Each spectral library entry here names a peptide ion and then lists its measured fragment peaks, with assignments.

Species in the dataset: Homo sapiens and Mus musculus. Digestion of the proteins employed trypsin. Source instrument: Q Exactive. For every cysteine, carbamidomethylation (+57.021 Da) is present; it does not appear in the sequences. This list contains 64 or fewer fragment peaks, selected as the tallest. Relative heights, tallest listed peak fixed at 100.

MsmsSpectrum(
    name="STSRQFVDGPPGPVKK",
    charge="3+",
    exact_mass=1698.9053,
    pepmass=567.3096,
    ions=[(129.102,100,"y1-18"),(625.401,77,"y6"),(978.457,55,"b9"),(707.348,40,"b6"),(894.507,40,"y9"),(340.180,39),(217.136,36),(245.131,36),(175.119,34),(523.232,34),(921.442,33,"b8"),(558.291,32),(775.422,32),(557.802,32),(361.731,31,"y7^2"),(950.462,29,"a9"),(774.410,28),(169.133,28),(522.733,28),(157.133,26),(147.113,25,"y1"),(722.455,25,"y7"),(136.076,24),(561.319,23),(544.741,23),(395.205,22),(779.479,20,"y8"),(773.419,20),(120.081,19,"immonium F"),(130.086,19,"y1-17"),(185.128,17),(247.126,15),(506.290,15),(522.242,15),(528.353,15,"y5"),(778.416,15),(351.203,15,"internal PGPV"),(189.087,14,"b2"),(275.207,13,"y2"),(514.225,12),(388.211,11),(161.092,11,"a2"),(492.711,11),(549.306,11),(315.171,11),(295.146,11),(127.087,10),(203.998,10),(131.439,10),(193.060,10),(283.966,9),(149.437,9)]
)
Reliability: almost certain

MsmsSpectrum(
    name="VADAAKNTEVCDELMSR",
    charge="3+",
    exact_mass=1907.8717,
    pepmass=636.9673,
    ions=[(910.369,100,"y7"),(750.343,77,"y6"),(143.118,71,"a2"),(246.156,64),(171.112,58,"b2"),(143.081,55,"internal AA"),(1009.442,55,"y8"),(210.025,54),(810.430,52),(175.119,49,"y1"),(635.315,48,"y5"),(900.441,48,"b9"),(607.340,45),(506.276,45,"y4"),(921.429,43),(813.411,43),(475.013,42),(606.838,41),(792.380,40),(191.085,40),(771.431,37),(869.883,36,"y15^2"),(1353.582,36,"y11"),(845.912,35),(393.190,33,"y3"),(932.451,32),(405.230,31),(845.412,28),(628.813,28),(776.855,27,"y13^2"),(286.139,27,"b3"),(525.264,27),(178.053,26),(905.410,26,"y16^2"),(262.150,25,"y2"),(1010.458,23),(1138.481,23,"y9"),(545.338,22),(664.329,22),(755.900,21),(1239.529,21,"y10"),(536.267,21),(200.139,21,"internal AK"),(197.128,19),(811.422,19),(1031.510,19),(858.432,19),(999.512,19,"b10"),(741.340,18,"y12^2"),(136.075,17),(215.137,17,"internal EL-28"),(169.133,17),(870.398,17),(258.107,17,"internal ADA"),(632.331,16),(482.261,16),(917.503,16),(243.132,16,"internal EL"),(306.158,16),(428.214,16,"b5"),(265.994,16),(788.397,15),(703.369,14),(916.494,14)]
)
Reliability: almost certain

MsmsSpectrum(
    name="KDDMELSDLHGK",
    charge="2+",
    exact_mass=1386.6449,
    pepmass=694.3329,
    ions=[(129.102,100,"y1-18"),(497.747,97),(685.298,65),(488.740,62),(110.071,33,"immonium H"),(175.119,31),(260.196,28),(147.113,26,"y1"),(204.135,25,"y2"),(621.261,23),(136.076,23),(1259.542,22,"y11"),(442.740,21),(769.414,20,"y7"),(884.481,20),(934.380,19,"b8"),(555.259,19),(394.214,18),(564.710,18),(130.086,16,"y1-17"),(558.784,15),(1047.451,15,"b9"),(433.703,14),(454.277,14,"y4"),(686.854,14),(630.324,14),(612.775,14),(120.081,13),(1030.489,13),(607.262,13),(656.337,13,"y6"),(244.129,13,"b2"),(1029.496,11,"y9"),(1404.640,11),(178.052,11),(1387.797,11),(1082.825,11),(651.668,10),(210.025,10),(616.340,10),(832.339,9),(182.466,9),(139.875,9),(290.048,9),(385.200,9),(383.108,8),(101.071,8),(176.126,8),(159.076,8),(118.539,8),(226.116,8,"b2-18"),(176.146,8),(98.471,7)]
)
Reliability: almost certain